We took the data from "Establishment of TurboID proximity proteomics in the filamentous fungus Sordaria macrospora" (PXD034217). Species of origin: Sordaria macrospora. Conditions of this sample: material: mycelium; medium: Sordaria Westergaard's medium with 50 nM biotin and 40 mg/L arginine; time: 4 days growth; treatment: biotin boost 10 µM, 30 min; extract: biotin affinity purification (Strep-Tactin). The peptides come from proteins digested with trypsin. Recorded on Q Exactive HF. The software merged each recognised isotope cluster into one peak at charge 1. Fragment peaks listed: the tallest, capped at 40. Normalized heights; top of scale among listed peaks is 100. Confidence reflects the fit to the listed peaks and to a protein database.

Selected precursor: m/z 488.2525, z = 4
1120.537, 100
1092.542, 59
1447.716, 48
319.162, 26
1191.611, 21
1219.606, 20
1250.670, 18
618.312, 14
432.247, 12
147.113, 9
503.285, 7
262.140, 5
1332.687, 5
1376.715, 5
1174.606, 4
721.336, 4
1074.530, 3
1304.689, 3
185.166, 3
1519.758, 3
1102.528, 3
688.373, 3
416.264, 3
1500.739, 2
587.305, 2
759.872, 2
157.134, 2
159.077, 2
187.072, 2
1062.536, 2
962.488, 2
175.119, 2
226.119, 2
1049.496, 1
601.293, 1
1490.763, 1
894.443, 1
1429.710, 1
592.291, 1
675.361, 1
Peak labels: 1120.54 -> b11; 1092.54 -> a11; 1447.72 -> b14; 319.16 -> y3; 1191.61 -> a12; 1219.61 -> b12; 618.31 -> y6; 432.25 -> y4; 147.11 -> y1; 503.29 -> y5; 262.14 -> y2; 1332.69 -> b13; 1304.69 -> a13; 1102.53 -> b11-H2O; 1500.74 -> b15-H2O; 159.08 -> int(DA-CO); 187.07 -> int(DA); 1429.71 -> b14-H2O
Match: AGLIFIGPSPEVIDALGDK with a calcium ion in place of two protons (+37.947 Da); the site is not settled, weak, 40%
Measured neutral mass: 1948.981 Da